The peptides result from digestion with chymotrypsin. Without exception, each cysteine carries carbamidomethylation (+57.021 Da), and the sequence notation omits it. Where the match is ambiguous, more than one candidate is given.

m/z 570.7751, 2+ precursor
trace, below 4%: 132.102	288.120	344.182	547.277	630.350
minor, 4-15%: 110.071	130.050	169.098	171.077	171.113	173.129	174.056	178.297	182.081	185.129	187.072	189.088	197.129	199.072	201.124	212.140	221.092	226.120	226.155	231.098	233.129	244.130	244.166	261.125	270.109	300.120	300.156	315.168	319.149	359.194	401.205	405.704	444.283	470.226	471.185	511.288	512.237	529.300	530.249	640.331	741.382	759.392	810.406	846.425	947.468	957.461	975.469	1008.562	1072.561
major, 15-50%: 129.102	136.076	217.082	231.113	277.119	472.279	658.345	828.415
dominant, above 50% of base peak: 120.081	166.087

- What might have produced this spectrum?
  KTEIGETSEF
Probability correct: 99%

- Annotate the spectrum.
  m/z 120.081: imm. F
m/z 166.087: y1
m/z 171.077: internal TS-H2O
m/z 171.113: internal IG
m/z 187.072: internal GE
m/z 189.088: internal TS
m/z 199.072: internal SE-H2O
m/z 212.140: b2-H2O
m/z 217.082: internal SE
m/z 231.098: internal TE
m/z 270.109: internal GET-H2O
m/z 277.119: y2-H2O
m/z 288.120: internal GET
m/z 300.156: internal EIG
m/z 344.182: internal TEI
m/z 359.194: b3
m/z 401.205: internal TEIG
m/z 444.283: a4
m/z 472.279: b4
m/z 511.288: b5-H2O
m/z 529.300: b5
m/z 630.350: a6
m/z 640.331: b6-H2O
m/z 658.345: b6
m/z 741.382: b7-H2O
m/z 759.392: b7
m/z 828.415: b8-H2O
m/z 846.425: b8
m/z 947.468: a9
m/z 957.461: b9-H2O
m/z 975.469: b9

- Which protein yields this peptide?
  OCIA domain-containing protein (CELE_F48C1.6, O01572), residues 191 to 200.

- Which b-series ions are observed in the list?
  b3, b4, b5, b6, b7, b8 and b9.

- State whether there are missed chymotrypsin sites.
  No site was missed.

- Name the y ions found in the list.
  y1.